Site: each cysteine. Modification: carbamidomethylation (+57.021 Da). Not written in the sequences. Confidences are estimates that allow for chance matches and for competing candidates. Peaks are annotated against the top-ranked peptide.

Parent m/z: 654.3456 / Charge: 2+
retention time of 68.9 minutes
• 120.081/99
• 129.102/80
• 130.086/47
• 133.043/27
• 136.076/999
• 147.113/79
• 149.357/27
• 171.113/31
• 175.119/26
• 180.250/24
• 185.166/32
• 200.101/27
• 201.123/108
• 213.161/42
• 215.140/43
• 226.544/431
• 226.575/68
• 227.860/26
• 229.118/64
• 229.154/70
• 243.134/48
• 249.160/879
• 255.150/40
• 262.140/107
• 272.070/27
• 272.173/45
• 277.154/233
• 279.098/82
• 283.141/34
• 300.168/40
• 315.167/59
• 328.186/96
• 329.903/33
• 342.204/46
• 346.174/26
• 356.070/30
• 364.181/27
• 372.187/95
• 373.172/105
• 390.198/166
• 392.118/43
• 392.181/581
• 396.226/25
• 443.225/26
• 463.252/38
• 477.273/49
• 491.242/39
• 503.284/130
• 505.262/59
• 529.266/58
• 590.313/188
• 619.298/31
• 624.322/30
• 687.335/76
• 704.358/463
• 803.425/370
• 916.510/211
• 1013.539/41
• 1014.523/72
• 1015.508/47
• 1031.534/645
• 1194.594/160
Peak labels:
136.08 → Y immonium
249.16 → a2
1031.53 → y9
392.18 → b3
704.36 → y6
803.43 → y7
277.15 → b2
916.51 → y8
590.31 → y5
390.20 → y3
1194.59 → y10
503.28 → y4
201.12 → SL internal
262.14 → y2
373.17 → y3-17
328.19 → DLV internal
372.19 → y3-18
279.10 → YD internal
129.10 → y1-18
147.11 → y1
687.34 → y6-17
229.12 → DL internal
315.17 → NSL internal
505.26 → b4
477.27 → a4
130.09 → y1-17
213.16 → LV internal
185.17 → LV-28 internal
443.23 → NSLQ internal
Putative peptide: LYDLVNSLQDK (tentative, 50%); alternatively LYDLVNSIQDK (tentative, 50%)
I/L variants: identical fragment masses.

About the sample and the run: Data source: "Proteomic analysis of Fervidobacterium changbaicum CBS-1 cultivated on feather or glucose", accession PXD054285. The sample originates from Fervidobacterium changbaicum. Digestion was done with trypsin. MS/MS acquired on Orbitrap Exploris 480.